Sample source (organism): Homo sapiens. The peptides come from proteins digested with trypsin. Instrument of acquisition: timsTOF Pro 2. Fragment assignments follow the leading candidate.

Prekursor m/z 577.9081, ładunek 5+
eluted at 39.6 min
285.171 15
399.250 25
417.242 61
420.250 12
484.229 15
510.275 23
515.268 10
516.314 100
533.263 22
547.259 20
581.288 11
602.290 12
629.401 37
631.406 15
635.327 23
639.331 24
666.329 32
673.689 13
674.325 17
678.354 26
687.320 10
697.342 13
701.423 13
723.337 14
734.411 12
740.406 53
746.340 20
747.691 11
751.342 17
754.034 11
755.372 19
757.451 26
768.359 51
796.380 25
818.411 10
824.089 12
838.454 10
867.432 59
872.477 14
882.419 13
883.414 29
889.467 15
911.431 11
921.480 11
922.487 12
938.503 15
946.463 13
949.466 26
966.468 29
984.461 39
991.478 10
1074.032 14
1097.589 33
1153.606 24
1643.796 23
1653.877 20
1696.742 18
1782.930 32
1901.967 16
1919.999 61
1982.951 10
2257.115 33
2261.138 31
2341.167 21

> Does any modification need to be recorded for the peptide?
No, none to report.

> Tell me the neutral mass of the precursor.
That works out to 2884.504 Da: (m/z − 1.00728) × 5.

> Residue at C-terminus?
R, arginine.

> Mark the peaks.
- y3 +IER, 417.242
- y4 +V, 516.314
- y5 +L, 629.401
- y6 +Q, 757.451
- y7 +D, 872.477
- y9 +PQ, 1097.589
- y14, 1653.877
- y15 +E, 1782.930
- y16 +H, 1919.999
- y17^3 +V, 673.689
- b2 +RQ, 285.171
- b4 +PQ, 510.275
- b5 +E, 639.331
- b6 +E, 768.359
- b7 +V, 867.432
- b11^2, 674.325
- b19, 2257.115
- y16-H2O, 1901.967
- b6-NH3, 751.342
- b8-NH3, 949.466
- b14-NH3, 1643.796

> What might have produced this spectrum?
RQPQEEVVHEDQGKKPQDQLVIER
How sure: strong
Next best: none found